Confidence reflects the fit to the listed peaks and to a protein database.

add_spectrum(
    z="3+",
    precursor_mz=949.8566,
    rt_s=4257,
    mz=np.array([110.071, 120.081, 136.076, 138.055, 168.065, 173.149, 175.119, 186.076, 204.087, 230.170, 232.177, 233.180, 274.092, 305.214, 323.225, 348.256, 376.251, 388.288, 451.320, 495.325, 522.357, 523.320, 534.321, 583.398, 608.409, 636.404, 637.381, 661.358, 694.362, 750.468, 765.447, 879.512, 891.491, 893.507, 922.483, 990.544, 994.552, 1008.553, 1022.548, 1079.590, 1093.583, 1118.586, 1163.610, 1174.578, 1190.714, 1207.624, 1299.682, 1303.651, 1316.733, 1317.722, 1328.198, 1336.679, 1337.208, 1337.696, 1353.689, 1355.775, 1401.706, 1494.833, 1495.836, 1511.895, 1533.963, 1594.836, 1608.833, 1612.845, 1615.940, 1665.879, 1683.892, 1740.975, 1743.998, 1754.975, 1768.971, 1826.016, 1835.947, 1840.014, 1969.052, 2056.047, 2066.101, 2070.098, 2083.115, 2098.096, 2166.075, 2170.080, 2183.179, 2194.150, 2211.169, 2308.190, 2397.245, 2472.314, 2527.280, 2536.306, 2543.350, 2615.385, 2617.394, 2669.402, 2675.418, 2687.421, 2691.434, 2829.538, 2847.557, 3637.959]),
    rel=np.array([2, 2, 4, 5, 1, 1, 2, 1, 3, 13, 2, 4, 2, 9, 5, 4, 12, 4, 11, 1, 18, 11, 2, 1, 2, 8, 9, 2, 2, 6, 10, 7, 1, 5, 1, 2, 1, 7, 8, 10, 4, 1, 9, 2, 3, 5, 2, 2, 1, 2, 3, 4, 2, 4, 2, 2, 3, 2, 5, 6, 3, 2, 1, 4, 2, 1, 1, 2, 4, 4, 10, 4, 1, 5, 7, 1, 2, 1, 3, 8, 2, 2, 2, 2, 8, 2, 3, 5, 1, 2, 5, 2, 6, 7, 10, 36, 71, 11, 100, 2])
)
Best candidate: (tmtpro)-AFIEQEANEK(tmtpro)AEEIDAK(tmtpro) 0.99
Molecular formula: C107[13C]21H206N24[15N]6O41; Theoretical neutral mass: 2846.5483 Da; Backbone bonds with an ion: 16 of 16; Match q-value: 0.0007; Observed mass: 2846.548 Da; Peptide ends: one end was not made by the enzyme; Order not shown by the fragments: none
Explained peaks: 2847.557 -> prec; 522.357 -> y2; 376.251 -> b1; 523.320 -> b2; 451.320 -> y1; 1768.971 -> b10; 1079.590 -> y7; 765.447 -> b4; 1163.610 -> b15^2; 305.214 -> whole tag; 637.381 -> y3; 2098.096 -> b13; 1022.548 -> b6; 2211.169 -> b14; 636.404 -> b3; 1969.052 -> b12; 879.512 -> y5; 1008.553 -> y6; 750.468 -> y4; 1511.895 -> y8; 1840.014 -> b11; 893.507 -> b5; 2472.314 -> y16; 1207.624 -> b8; 1826.016 -> y11; 1754.975 -> y10; 1093.583 -> b7; 348.256 -> a1; 1336.679 -> b9; 2397.245 -> b16; 2083.115 -> y13; 2066.101 -> y13-NH3; 120.081 -> F immonium; 2308.190 -> b15-H2O; 1740.975 -> a10; 608.409 -> a3; 2194.150 -> b14-NH3; 990.544 -> y6-H2O; 2183.179 -> a14; 495.325 -> a2; 2070.098 -> a13; 994.552 -> a6

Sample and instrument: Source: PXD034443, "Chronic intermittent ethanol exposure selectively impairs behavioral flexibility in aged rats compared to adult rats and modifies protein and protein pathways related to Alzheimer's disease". Sample species: Rattus norvegicus. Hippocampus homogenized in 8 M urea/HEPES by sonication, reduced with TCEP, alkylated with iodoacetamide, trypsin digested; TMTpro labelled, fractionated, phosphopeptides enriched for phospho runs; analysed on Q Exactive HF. Experimental condition: material: hippocampus; time: young adult (8 weeks old at start); tmt mix: ethanol gavage and water gavage rats; fraction: 19. Digestion: trypsin. Instrument used: Q Exactive HF.